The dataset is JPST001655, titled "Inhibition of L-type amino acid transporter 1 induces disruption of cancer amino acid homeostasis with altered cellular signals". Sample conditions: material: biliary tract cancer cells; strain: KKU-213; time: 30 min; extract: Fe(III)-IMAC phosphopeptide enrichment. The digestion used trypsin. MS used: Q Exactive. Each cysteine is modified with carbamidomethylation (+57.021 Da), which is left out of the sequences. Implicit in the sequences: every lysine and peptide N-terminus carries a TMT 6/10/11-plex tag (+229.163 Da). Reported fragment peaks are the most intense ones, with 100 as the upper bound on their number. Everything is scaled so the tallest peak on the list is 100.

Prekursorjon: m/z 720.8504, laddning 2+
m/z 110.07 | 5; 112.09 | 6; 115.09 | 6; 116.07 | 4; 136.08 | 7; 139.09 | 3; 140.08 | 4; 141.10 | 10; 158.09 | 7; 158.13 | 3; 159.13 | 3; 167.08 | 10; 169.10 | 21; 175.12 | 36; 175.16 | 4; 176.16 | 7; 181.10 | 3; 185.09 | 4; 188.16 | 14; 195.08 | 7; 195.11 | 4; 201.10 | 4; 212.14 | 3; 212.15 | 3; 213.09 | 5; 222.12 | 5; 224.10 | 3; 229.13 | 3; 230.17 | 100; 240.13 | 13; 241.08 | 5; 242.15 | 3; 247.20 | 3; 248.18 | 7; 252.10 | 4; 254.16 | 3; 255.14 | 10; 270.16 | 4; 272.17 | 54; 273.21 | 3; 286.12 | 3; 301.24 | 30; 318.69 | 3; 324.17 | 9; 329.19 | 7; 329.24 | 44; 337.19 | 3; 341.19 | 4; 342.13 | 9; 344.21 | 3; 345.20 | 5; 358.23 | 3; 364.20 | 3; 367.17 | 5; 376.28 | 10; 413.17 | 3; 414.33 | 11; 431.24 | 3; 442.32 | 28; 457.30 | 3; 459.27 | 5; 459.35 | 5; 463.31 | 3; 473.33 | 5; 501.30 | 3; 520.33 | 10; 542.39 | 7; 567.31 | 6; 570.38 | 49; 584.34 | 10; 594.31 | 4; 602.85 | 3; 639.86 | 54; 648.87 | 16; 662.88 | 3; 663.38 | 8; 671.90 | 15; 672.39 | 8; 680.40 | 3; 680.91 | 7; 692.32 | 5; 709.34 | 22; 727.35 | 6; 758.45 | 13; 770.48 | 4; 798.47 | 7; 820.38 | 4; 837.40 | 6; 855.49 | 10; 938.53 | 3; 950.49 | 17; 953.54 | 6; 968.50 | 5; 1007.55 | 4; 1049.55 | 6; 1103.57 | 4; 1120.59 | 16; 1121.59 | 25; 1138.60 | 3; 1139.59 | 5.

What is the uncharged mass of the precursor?
From (m/z − 1.00728) × 2 we get 1439.686 Da.

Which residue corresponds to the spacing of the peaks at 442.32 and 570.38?
A residue mass of 128.06, that of glutamine (Q), matches the observed gap of 128.06.

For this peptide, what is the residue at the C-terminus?
R, that is, arginine.

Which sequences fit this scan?
VIQPMGM(ox)S(ph)PR (98%)

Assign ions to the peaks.
112.09 [Imm-R-NH3]; 158.09 [y(1)-NH3]; 175.12 [y(1)]; 230.17 [tag ion]; 254.16 [y(2)-H2O]; 255.14 [y(2)-NH3]; 272.17 [y(2)]; 286.12 [int PMG]; 301.24 [a(1)]; 329.24 [b(1)]; 341.19 [y(3)-H3PO4]; 414.33 [a(2)]; 442.32 [b(2)]; 542.39 [a(3)]; 570.38 [b(3)]; 770.48 [a(5)]; 798.47 [b(5)]; 855.49 [b(6)]; 938.53 [b(7)-CH4SO]

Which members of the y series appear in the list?
y1 and y2.

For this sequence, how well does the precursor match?
The m/z calculates to 720.8507, so the error is -0.5 ppm.

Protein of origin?
Chaperone Ric-8A (RIC8A, Q9NPQ8), residues 495 to 504.

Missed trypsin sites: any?
Missed cleavages: none.